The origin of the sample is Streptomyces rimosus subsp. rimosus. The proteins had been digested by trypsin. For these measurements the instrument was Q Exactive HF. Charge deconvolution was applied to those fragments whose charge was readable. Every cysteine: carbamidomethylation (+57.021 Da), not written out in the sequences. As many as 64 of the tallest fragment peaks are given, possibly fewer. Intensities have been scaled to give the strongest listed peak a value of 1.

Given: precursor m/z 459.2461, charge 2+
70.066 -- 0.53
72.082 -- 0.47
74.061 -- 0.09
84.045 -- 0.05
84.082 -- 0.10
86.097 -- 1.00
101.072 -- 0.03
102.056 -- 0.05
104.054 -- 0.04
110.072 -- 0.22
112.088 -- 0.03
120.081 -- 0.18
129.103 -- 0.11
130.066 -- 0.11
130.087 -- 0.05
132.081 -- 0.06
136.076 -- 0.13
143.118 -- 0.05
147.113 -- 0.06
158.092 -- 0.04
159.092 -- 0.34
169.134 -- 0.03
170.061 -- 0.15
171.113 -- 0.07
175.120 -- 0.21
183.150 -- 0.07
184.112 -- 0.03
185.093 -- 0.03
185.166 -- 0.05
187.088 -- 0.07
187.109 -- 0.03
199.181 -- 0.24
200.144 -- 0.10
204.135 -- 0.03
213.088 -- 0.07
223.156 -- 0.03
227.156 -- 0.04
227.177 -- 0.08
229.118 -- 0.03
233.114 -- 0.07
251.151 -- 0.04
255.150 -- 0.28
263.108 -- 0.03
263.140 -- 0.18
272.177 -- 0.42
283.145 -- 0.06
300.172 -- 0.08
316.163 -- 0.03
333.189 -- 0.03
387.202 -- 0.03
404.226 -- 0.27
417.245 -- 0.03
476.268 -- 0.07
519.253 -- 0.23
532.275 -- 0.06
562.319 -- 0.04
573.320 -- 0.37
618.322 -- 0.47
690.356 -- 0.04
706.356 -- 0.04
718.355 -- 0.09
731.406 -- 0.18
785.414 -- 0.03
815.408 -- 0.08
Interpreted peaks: 175.120 y_1, 333.189 y_3, 404.226 y_4, 519.253 y_5, 618.322 y_6, 731.406 y_7, 300.172 b_2, 158.092 y_1-17, 316.163 y_3-17, 387.202 y_4-17, 272.177 a_2, 72.082 Imm-V, 74.061 Imm-T, 86.097 Imm-L/I, 112.088 Imm-R-17, 159.092 Imm-W
Call: WLVDATGR (99%)
Molecular formula: C41H64N12O12
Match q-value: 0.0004
Measured neutral mass: 916.478 Da
Residues the ladder does not order: T6-G7